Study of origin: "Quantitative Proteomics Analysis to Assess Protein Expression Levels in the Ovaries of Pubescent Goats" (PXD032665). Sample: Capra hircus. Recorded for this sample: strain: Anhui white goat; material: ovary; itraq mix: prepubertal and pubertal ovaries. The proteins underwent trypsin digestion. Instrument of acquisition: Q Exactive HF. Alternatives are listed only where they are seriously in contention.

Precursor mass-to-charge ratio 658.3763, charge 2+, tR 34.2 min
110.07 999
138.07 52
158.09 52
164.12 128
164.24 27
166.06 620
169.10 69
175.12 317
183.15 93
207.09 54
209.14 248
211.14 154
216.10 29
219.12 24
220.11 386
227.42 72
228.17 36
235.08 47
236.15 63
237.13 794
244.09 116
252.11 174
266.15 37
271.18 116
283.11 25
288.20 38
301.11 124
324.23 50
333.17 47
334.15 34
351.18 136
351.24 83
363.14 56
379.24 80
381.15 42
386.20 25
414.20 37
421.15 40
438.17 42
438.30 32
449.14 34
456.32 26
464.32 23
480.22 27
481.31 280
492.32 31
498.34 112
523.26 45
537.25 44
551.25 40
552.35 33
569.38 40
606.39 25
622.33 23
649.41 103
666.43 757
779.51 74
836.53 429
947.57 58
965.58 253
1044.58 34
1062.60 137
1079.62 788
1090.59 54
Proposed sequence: VHNEGLPAPIIR (99%)
Chemical formula: C59H98N18O16
Theoretical neutral mass: 1314.7408 Da
Matched intensity: 77%
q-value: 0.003
Measured neutral mass: 1314.738 Da
Order not shown by the fragments: V1-H2, P9-I10
Peaks accounted for: imm. H = 110.07, y1-NH3 = 158.09, internal PA = 169.10, y1 = 175.12, internal LP-CO = 183.15, a2 = 209.14, internal LP = 211.14, internal NE-CO = 216.10, b2-H2O = 219.12, b2 = 237.13, internal NE = 244.09, internal HN = 252.11, internal PAP = 266.15, y2-NH3 = 271.18, internal NEG-H2O = 283.11, y2 = 288.20, internal NEG = 301.11, internal PII = 324.23, b3-H2O = 333.17, b3-NH3 = 334.15, b3 = 351.18, internal HNE-H2O = 363.14, internal HNE = 381.15, internal NEGL = 414.20, internal HNEG = 438.17, b4 = 480.22, y4-NH3 = 481.31, internal PAPII = 492.32, y4 = 498.34, b5 = 537.25, y5-NH3 = 552.35, y5 = 569.38, y6-NH3 = 649.41, y6 = 666.43, y7 = 779.51, y8 = 836.53, y9-H2O = 947.57, y9 = 965.58, y10-NH3 = 1062.60, y10 = 1079.62